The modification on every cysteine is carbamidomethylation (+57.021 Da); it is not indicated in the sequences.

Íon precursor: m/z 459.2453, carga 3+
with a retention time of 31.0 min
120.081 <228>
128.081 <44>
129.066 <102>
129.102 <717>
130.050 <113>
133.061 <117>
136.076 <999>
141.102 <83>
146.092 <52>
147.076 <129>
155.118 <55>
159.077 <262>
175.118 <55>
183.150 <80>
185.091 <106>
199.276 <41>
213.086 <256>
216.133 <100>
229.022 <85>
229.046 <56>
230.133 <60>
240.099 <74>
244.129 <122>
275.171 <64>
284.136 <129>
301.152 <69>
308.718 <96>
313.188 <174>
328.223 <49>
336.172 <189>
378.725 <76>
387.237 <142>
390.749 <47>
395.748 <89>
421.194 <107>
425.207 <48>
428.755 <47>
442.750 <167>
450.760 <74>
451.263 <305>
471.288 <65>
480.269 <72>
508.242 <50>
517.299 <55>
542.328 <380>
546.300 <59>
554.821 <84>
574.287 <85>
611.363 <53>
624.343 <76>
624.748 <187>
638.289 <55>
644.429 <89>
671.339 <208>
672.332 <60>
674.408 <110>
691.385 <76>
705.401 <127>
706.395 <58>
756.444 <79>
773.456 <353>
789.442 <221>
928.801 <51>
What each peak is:
y1	147.076
y2	275.171
y4 2+	230.133
y5	574.287
y6	671.339
y6 2+	336.172
b5	471.288
b6	542.328
b7	705.401
y1-H2O	129.066
y1-NH3	130.050
int ASAA	301.152
int PSK	313.188
imm(Y)	136.076
Ranked matches:
1. KLASAAYPDPSKQ: 99%
Molecular formula: C61H98N16O20
Monoisotopic mass: 1374.7143 Da
Protein: Tyrosine--tRNA ligase, cytoplasmic (YARS1, P54577)
Residues: 335-347
Neutral mass: 1374.714 Da
Residues the ladder does not order: K1-A5, P10-S11

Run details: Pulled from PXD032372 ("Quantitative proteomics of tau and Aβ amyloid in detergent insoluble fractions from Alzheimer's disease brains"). The sample derives from Homo sapiens. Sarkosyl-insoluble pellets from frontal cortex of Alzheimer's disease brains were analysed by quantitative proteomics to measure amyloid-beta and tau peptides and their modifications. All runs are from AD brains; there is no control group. Sample conditions: material: frontal cortex; clinical group: Alzheimer's disease. Digestion of the proteins employed Lys-N. Spectra from Orbitrap Eclipse, fragmentation method HCD.